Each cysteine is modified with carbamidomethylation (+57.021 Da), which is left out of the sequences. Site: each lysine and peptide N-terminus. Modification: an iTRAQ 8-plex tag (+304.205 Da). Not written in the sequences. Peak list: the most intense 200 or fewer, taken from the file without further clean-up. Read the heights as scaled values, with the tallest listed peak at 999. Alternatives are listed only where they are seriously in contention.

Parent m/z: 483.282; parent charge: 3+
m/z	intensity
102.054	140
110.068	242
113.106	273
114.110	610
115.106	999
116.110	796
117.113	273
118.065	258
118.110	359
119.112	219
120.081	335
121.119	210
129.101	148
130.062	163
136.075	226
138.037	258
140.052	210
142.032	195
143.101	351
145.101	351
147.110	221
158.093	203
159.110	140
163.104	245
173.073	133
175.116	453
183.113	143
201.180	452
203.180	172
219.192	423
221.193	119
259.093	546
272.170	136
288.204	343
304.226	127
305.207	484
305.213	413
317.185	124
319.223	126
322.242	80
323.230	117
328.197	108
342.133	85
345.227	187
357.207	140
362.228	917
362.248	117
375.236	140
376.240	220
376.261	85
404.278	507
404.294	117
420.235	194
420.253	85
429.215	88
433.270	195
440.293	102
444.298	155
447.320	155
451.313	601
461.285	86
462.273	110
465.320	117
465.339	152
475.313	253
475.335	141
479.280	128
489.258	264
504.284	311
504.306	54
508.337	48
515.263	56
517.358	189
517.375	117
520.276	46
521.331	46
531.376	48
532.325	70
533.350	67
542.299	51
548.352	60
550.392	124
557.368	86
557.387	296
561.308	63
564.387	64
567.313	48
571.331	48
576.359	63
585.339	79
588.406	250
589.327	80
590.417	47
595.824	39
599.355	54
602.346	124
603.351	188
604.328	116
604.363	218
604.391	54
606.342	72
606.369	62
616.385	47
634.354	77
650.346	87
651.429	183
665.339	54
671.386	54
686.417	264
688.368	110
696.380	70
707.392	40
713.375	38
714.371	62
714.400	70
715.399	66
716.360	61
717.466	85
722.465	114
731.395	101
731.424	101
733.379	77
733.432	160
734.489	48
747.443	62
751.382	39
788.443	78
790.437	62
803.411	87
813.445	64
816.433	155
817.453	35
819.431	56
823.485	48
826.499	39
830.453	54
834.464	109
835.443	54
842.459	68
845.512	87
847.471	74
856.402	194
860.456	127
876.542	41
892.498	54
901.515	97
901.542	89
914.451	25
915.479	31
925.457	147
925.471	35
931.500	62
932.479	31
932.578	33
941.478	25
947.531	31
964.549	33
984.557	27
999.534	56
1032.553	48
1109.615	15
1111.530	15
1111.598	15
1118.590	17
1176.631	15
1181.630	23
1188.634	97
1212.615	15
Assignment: VLAEQVEISR
P(correct): 0.99
PTMs: only the fixed ones; Calculated monoisotopic mass: 1446.8349 Da; Cleavages seen: 8 of 9; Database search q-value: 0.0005; Precursor neutral mass: 1446.824 Da; Stretches of unproven order: I8-S9
Peak assignments: 102.054 imm(E) | 113.106 reporter ion | 114.110 reporter ion | 115.106 reporter ion | 116.110 reporter ion | 117.113 reporter ion | 118.110 reporter ion | 119.112 reporter ion | 121.119 reporter ion | 158.093 y1-NH3 | 175.116 y1 | 305.213 cleaved tag | 357.207 y6-H2O++ | 375.236 y3 | 404.278 b1 | 504.284 y4 | 517.358 b2 | 585.339 y5-H2O | 588.406 b3 | 603.351 y5 | 714.371 y6-NH3 | 731.395 y6 | 845.512 b5 | 860.456 y7 | 914.451 y8-NH3 | 931.500 y8

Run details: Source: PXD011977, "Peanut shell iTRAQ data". The sample was sourced from Arachis hypogaea. Experimental condition: run type: fraction series; material: shell; extract: high-pH reversed-phase peptide fraction; itraq channels: mixed treatment conditions. Protease used: trypsin. Data were collected on TripleTOF 5600.